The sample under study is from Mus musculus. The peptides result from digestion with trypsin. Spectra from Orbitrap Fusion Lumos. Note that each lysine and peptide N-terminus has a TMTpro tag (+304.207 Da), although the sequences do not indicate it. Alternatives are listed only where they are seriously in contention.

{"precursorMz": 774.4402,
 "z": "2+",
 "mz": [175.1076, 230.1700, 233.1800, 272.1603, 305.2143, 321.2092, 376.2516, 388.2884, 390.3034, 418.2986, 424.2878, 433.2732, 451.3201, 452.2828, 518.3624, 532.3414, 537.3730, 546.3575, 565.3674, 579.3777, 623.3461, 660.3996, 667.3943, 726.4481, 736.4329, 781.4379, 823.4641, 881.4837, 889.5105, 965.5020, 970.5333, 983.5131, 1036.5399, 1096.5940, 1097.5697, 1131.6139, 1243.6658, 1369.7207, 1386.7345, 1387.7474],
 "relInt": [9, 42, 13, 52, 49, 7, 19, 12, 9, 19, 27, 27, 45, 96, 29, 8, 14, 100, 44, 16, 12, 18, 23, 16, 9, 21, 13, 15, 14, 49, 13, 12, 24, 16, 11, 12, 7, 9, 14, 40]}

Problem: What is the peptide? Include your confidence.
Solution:
1) FIW[Oxidation]NSEK	good

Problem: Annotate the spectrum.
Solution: 305.2143 [intact tag] | 424.2878 [a(1)] | 451.3201 [y(1)] | 452.2828 [b(1)] | 537.3730 [a(2)] | 565.3674 [b(2)] | 667.3943 [y(3)] | 781.4379 [y(4)] | 881.4837 [b(4)] | 965.5020 [y(5)-18] | 983.5131 [y(5)] | 1096.5940 [y(6)]

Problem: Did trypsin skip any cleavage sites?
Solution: Zero missed sites.

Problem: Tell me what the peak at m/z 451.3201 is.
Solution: The signal at m/z 451.3201 corresponds to y(1), namely the last residue (K), charge 1+.

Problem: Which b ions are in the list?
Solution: b1, b2 and b4.